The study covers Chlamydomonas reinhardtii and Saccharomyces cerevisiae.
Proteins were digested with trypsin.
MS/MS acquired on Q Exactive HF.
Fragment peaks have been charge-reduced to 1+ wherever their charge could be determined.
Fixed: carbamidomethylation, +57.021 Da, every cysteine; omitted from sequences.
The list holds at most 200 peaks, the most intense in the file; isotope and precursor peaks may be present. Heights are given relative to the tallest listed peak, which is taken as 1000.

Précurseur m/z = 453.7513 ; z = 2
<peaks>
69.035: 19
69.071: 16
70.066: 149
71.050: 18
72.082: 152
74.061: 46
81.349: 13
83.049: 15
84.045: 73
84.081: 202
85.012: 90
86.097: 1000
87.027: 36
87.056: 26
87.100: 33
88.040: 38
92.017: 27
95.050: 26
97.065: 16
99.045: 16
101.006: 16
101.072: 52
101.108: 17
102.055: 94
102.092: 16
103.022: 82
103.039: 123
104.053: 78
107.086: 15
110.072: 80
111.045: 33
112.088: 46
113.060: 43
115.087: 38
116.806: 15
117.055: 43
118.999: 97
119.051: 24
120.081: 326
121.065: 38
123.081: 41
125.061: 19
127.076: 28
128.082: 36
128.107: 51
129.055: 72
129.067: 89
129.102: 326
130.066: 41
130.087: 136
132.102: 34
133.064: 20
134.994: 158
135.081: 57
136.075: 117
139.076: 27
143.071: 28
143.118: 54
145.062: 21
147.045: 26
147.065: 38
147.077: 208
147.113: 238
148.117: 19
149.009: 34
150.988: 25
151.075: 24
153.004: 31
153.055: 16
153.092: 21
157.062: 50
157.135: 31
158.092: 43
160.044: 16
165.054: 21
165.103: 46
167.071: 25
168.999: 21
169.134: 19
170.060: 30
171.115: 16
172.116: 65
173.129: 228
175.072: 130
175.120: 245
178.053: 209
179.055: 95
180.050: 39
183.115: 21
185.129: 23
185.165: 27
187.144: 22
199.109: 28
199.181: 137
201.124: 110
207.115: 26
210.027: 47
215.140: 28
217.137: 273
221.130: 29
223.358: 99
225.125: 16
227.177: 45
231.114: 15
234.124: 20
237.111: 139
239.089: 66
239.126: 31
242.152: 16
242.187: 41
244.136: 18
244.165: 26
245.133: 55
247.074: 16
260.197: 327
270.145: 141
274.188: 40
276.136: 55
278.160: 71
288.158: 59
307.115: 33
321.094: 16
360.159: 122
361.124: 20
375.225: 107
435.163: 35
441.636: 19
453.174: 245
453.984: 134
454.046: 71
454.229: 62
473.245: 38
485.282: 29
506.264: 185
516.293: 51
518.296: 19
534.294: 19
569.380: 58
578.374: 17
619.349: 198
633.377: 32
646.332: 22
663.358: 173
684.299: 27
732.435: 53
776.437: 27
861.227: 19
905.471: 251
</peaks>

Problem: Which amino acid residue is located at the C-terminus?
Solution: Lysine, symbol K.

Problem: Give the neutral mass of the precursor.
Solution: It is 905.488 Da, since (m/z − 1.00728) × 2 gives that value.

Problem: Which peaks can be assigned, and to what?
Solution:
y1	147.113
y2	260.197
y3	375.225
y4	506.264
y5	619.349
y6	732.435
b2	175.072
b3	288.158
y1-H2O	129.102
y1-NH3	130.087
y2-H2O	242.187
b2-H2O	157.062
b3-H2O	270.145
a2	147.077
internal IMD	360.159
internal LIMD	473.245
immonium K-NH3	84.081
immonium L/I	86.097
immonium D	88.040
immonium K	101.108
immonium M	104.053
immonium L/I M+1	87.100
y1 M+1	148.117

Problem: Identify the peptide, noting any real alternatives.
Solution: SSLIMDLK
How sure: firm, 99%
Lower-ranked matches: none found

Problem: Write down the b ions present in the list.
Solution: b2 and b3.

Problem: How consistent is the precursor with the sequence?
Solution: Error in ppm: -1.3 (calculated m/z 453.7519).